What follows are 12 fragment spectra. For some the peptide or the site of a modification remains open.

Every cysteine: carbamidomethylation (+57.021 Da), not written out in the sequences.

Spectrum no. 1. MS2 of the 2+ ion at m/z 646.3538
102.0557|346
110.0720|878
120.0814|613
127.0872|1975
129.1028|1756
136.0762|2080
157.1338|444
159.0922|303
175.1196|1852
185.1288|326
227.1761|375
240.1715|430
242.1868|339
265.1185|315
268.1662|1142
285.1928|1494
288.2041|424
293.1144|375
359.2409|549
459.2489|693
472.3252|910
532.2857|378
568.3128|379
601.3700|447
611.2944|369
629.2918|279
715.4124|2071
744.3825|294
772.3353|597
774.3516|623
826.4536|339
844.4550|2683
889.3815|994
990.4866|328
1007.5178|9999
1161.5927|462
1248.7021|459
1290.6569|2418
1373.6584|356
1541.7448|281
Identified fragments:
mz,ion
175.12,y1 +R
288.20,y2 +L
359.24,y3 +A
472.33,y4 +L
601.37,y5 +E
715.41,y6 +N
844.46,y7 +E
1007.52,y8 +Y
285.19,b2 +LK(+43.01)
990.49,y8-NH3
1161.59,y9-NH3
268.17,b2-NH3
157.13,LA-CO internal
185.13,LA internal
265.12,YE-CO internal
293.11,YE internal
102.06,immonium E
136.08,immonium Y
Sequence: LK(+43.01)YENELALR
Conf.: 0.85
Competing matches: (+43.01)-LKYENELALR, probability 0.05
Molecular formula: C57H94N16O18 | Matched intensity: 63%

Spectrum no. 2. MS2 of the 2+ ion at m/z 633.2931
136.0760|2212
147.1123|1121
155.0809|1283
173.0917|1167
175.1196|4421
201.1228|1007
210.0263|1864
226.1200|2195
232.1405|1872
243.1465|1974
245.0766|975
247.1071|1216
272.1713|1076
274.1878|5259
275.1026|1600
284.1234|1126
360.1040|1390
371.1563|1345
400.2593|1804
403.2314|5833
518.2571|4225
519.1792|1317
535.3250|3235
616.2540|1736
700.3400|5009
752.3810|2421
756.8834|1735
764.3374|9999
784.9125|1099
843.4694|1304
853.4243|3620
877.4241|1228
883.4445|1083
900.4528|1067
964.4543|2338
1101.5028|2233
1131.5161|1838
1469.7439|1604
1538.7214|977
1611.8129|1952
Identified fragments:
mz,ion
175.12,y1 +R
232.14,y2 +G
764.34,y8
877.42,y9 +I
964.45,y10 +S
173.09,b2 +AT
700.34,y8-CH4SO
900.45,y10-CH4SO
155.08,b2-H2O
284.12,b3-H2O
371.16,b4-H2O
Sequence: ATESIGGM(+15.99)GVDGR
Conf.: 0.99
Competing matches: none
Molecular formula: C49H84N16O21S | Matched intensity: 34% | Peptide ends: one end was not made by the enzyme

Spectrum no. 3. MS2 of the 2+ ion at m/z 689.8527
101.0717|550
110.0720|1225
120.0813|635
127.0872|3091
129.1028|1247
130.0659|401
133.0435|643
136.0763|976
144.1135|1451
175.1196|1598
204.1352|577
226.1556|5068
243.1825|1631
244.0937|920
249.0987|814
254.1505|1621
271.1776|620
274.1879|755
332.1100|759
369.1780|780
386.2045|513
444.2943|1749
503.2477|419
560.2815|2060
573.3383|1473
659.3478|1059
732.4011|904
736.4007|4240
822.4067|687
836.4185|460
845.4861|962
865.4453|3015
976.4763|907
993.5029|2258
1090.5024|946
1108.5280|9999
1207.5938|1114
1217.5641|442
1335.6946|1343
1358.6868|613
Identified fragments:
mz,ion
175.12,y1 +R
274.19,y2 +V
444.29,y4 +GI
573.34,y5 +E
736.40,y6 +Y
865.45,y7 +E
993.50,y8 +Q
1108.53,y9 +D
1207.59,y10 +V
271.18,b2 +K(+43.01)V
386.20,b3 +D
976.48,y8-NH3
254.15,b2-NH3
369.18,b3-NH3
144.11,a1
243.18,a2
244.09,DQ internal
101.07,immonium Q
136.08,immonium Y
Sequence: K(+43.01)VDQEYEGIVR
Conf.: 0.70
Competing matches: (+43.01)-KVDQEYEGIVR, probability 0.15

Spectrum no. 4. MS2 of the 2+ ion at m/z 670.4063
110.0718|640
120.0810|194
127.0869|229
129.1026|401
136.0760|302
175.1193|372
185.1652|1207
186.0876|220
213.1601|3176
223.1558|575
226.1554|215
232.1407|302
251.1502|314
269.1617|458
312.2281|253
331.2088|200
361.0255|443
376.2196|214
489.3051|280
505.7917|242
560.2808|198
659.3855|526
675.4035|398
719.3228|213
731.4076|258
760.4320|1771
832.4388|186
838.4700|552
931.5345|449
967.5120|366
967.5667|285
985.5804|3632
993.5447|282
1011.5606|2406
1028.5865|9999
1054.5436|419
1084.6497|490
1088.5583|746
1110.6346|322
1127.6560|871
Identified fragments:
mz,ion
175.12,y1 +R
232.14,y2 +G
331.21,y3 +V
659.39,y6 +SQI
760.43,y7 +T
931.53,y8 +K(+43.01)
1028.59,y9 +P
1127.66,y10 +V
213.16,b2 +VL
312.23,b3 +V
1011.56,y9-NH3
505.79,y9-H2O++
1110.63,y10-NH3
376.22,b7-NH3++
185.17,a2
269.16,PK(+43.01) internal
Sequence: VLVPK(+43.01)TSQIVGR
Conf.: 0.90
Competing matches: none
Molecular formula: C59H106N18O17 | Matched intensity: 66%

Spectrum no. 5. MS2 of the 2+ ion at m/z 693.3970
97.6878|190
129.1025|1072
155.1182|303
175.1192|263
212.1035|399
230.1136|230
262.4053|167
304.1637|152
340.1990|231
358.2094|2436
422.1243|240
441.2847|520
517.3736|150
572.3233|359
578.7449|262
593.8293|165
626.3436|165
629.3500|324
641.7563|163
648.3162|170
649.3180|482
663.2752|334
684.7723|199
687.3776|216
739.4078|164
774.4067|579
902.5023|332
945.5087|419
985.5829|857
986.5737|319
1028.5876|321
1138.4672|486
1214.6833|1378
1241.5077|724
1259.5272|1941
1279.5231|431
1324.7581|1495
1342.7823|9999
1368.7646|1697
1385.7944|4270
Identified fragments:
mz,ion
358.21,y3 +PNK
687.38,y7
774.41,y8 +S
945.51,y9 +K(+43.01)
593.83,y12++ +AGI
629.35,y13++ +A
441.28,b5
1028.59,b11
129.10,y1-H2O
340.20,y3-H2O
739.41,b8-NH3
1385.79,precursor
Sequence: KAAGIK(+43.01)SGSGKPNK
Conf.: 0.35
Competing matches: none

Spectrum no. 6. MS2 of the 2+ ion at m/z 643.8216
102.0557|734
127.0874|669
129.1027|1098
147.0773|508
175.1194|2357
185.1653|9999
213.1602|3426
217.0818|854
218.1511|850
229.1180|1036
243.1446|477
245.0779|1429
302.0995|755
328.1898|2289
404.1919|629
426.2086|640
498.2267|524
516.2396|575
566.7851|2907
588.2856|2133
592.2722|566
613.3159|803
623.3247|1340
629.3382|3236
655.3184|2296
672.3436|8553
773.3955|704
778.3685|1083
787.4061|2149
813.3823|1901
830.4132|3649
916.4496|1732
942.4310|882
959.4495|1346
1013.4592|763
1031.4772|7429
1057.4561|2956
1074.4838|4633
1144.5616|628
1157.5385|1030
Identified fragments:
mz,ion
175.12,y1 +R
404.19,y3 +ND
672.34,y5 +PK(+43.01)
773.40,y6 +T
830.41,y7 +G
959.45,y8 +E
1074.48,y9 +D
213.16,b2 +VL
328.19,b3 +D
655.32,y5-NH3
813.38,y7-NH3
942.43,y8-NH3
1057.46,y9-NH3
185.17,a2
217.08,DE-CO internal
229.12,LD internal
245.08,DE internal
302.10,DEG internal
102.06,immonium E
Sequence: VLDEGTPK(+43.01)NDR
Conf.: 0.90
Competing matches: none
Molecular formula: C52H87N17O21 | Matched intensity: 62%

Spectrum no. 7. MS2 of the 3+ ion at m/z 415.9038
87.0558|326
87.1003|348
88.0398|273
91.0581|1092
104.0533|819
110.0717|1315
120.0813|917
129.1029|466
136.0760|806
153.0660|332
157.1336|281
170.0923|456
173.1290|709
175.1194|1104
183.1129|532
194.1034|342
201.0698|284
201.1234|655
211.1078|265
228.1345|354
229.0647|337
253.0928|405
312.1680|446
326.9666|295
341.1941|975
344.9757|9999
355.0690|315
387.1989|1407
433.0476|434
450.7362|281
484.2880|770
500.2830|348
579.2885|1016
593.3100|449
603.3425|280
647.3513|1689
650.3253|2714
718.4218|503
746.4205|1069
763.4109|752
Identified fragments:
mz,ion
175.12,y1 +R
387.20,y3 +PS(+27.99)
194.10,y3++
500.28,y4 +I
484.29,b4
647.35,b5 +Y
746.42,b6 +V
718.42,a6
88.04,immonium D
136.08,immonium Y
Sequence: VRLDYVIPS(+27.99)R
Conf.: 0.90
Competing matches: none
Molecular formula: C56H92N16O16 | Matched intensity: 23%

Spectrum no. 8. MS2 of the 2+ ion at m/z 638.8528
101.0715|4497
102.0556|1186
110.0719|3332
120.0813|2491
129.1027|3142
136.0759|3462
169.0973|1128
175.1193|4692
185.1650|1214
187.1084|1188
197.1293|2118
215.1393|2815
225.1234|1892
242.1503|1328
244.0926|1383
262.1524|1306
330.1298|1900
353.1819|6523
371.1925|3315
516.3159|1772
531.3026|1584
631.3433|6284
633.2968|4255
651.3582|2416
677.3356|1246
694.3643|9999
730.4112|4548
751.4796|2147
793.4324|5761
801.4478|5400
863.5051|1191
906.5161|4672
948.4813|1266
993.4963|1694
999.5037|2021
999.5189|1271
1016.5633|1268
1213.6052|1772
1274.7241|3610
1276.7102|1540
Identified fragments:
mz,ion
175.12,y1 +R
531.30,y4 +NK(+43.01)A
694.36,y5 +Y
793.43,y6 +V
906.52,y7 +L
371.19,b3 +ELQ
677.34,y5-NH3
225.12,b2-H2O
353.18,b3-H2O
102.06,a1
215.14,a2
1276.71,precursor
242.15,LQ internal
101.07,immonium Q
136.08,immonium Y
Sequence: ELQLVYNK(+43.01)AR
Conf.: 0.90
Competing matches: none
Molecular formula: C56H93N17O17 | Matched intensity: 48%

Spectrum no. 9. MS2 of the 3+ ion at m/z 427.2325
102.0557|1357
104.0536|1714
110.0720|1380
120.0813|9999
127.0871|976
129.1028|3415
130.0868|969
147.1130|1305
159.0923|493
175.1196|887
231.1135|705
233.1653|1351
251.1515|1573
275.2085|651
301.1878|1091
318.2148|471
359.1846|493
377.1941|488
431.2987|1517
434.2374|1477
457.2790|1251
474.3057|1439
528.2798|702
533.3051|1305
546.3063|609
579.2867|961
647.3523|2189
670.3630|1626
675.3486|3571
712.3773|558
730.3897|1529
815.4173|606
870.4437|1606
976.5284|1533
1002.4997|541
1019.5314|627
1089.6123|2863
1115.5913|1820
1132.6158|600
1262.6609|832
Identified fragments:
mz,ion
147.11,y1 +K
318.21,y2 +K(+43.01)
474.31,y4 +GV
1019.53,y8
1132.62,y9 +L
546.31,b4
675.35,b5 +E
129.10,y1-H2O
130.09,y1-NH3
301.19,y2-NH3
457.28,y4-NH3
359.18,y6-NH3++
1002.50,y8-NH3
1115.59,y9-NH3
233.17,a2
647.35,a5
528.28,LREE internal
102.06,immonium E
104.05,immonium M
120.08,immonium F
Sequence: FLREEMGVK(+43.01)K
Conf.: 0.90
Competing matches: none
Molecular formula: C56H94N16O16S | Matched intensity: 60%

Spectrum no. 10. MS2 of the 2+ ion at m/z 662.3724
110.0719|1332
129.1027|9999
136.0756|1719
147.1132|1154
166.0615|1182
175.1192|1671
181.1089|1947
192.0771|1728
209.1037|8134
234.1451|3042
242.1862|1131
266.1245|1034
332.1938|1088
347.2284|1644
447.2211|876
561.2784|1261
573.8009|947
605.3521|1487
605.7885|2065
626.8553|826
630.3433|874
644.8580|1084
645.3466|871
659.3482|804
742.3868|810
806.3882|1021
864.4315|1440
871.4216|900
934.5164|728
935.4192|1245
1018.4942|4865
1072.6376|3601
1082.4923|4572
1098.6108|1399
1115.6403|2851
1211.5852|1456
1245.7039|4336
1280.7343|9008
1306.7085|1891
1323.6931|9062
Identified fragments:
mz,ion
147.11,y1 +K
234.15,y2 +S
347.23,y3 +I
1115.64,y10
626.86,y11++ +H
209.10,b2 +AH
266.12,b3 +G
864.43,b8
129.10,y1-H2O
1098.61,y10-NH3
181.11,a2
110.07,immonium H
Sequence: AHGGEK(+43.01)IQIISK
Conf.: 0.85
Competing matches: none
Molecular formula: C57H98N18O18 | Matched intensity: 36%

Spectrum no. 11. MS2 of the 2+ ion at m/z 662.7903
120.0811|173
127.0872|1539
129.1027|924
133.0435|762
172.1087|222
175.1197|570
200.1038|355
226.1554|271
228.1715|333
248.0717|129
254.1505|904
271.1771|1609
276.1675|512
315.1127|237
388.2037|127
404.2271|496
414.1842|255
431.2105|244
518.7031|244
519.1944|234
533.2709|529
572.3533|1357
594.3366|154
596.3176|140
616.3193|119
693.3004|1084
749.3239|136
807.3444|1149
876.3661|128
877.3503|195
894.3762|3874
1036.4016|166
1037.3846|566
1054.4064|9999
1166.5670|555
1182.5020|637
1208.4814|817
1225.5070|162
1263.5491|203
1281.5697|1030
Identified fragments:
mz,ion
175.12,y1 +R
276.17,y2 +T
404.23,y3 +Q
533.27,y4 +E
693.30,y5 +C
807.34,y6 +N
894.38,y7 +S
1054.41,y8 +C
1225.51,y9 +K(+43.01)
271.18,b2 +VK(+43.01)
431.21,b3 +C
876.37,y7-H2O
877.35,y7-NH3
1036.40,y8-H2O
1037.38,y8-NH3
518.70,y8-H2O++
519.19,y8-NH3++
1208.48,y9-NH3
254.15,b2-NH3
414.18,b3-NH3
248.07,CS internal
133.04,immonium C(cam)
Sequence: VK(+43.01)CSNCEQTR
Conf.: 0.85
Competing matches: none
Molecular formula: C49H85N19O20S2 | Matched intensity: 74%

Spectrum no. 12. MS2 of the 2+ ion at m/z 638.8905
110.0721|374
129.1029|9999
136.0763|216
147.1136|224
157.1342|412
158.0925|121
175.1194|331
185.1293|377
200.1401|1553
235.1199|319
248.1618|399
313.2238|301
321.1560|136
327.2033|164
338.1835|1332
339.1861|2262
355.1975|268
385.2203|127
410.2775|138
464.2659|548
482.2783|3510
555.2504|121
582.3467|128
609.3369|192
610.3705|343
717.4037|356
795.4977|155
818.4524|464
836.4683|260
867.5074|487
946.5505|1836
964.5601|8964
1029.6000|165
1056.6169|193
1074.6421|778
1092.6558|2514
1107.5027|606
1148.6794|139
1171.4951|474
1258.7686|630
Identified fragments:
mz,ion
147.11,y1 +K
248.16,y2 +T
385.22,y3 +H
482.28,y4 +P
610.37,y5 +K
867.51,y8 +GSI
964.56,y9 +P
1092.66,y10 +K
582.35,y11++ +A
185.13,b2 +LA
313.22,b3 +K
410.28,b4 +P
129.10,y1-H2O
464.27,y4-H2O
946.55,y9-H2O
1074.64,y10-H2O
157.13,a2
200.14,AK internal
235.12,PH internal
355.20,PGSI internal
110.07,immonium H
Sequence: LAKPGSIKPHTK
Conf.: 0.99
Competing matches: none
Molecular formula: C58H101N17O15 | Matched intensity: 80% | Peptide ends: one end was not made by the enzyme

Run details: Sample organism: Enterobacter cloacae. Protease: trypsin. Data acquired on Q Exactive Plus. Multiply charged fragments may be listed at their singly charged m/z, since the data were charge-deconvoluted.